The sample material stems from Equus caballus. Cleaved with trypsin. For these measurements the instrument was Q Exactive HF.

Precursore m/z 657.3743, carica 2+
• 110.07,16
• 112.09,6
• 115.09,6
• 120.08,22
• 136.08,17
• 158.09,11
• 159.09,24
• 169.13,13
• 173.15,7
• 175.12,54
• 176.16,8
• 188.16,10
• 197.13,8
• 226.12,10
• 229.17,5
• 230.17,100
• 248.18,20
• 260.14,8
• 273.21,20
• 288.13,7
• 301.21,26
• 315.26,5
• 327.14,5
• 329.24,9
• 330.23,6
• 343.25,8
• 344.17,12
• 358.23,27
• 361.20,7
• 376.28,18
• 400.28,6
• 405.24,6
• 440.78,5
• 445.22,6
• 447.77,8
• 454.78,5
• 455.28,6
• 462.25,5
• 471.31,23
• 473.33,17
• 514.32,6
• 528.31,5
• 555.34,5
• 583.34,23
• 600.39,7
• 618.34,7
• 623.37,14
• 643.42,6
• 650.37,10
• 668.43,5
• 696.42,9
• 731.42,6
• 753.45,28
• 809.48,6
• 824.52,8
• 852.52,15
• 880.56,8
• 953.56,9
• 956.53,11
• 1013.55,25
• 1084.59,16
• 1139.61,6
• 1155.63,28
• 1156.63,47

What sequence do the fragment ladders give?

The precursor ion (m/z 657.3743, charge 2+) has a neutral mass of 1312.734 Da.

The y series is read from the C-terminus and starts from water plus a proton (19.018):
y1 175.12: +156.10 = R
y2 361.20: +186.08 = W
y3 462.25: +101.05 = T
y ion 618.34: +156.09 = a gap (could be R, or G + V, in either order)
y ion 731.42: +113.08 = L/I
y ion 956.53: +225.11 = a gap (could be P + Q, in either order)
y ion 1013.55: +57.02 = G
The whole peptide (MH+) lies 300.19 above the last y ion, matching A with the terminal +229.16

b series from the N-terminal end, starting value H+ (1.007):
b1 301.21: +300.20 = A with the terminal +229.16
b2 358.23: +57.02 = G
b3 455.28: +97.05 = P
b4 583.34: +128.06 = Q
b5 696.42: +113.08 = L/I
b6 753.45: +57.03 = G
b7 852.52: +99.07 = V
b8 953.56: +101.04 = T
From the last b ion up to MH+ less water: 342.17 = a gap (could be R + W, in either order)

The peptide assignment is [TMT6plex]-AGPQLGVTWR, for which the calculated mass is 1312.745 Da. Caveat: nothing in these steps tells L from I.

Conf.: 99%
Marked peaks: [(230.17, "cleaved tag"), (175.12, "y1"), (753.45, "b6"), (358.23, "b2"), (301.21, "b1"), (1013.55, "y9"), (159.09, "imm W"), (583.34, "b4"), (273.21, "a1"), (852.52, "b7"), (344.17, "y2-NH3"), (956.53, "y8"), (158.09, "y1-NH3"), (953.56, "b8"), (696.42, "b5"), (824.52, "a7"), (361.20, "y2"), (618.34, "y5"), (330.23, "a2"), (455.28, "b3"), (112.09, "imm R-NH3"), (445.22, "y3-NH3"), (731.42, "y6"), (462.25, "y3"), (555.34, "a4"), (668.43, "a5")]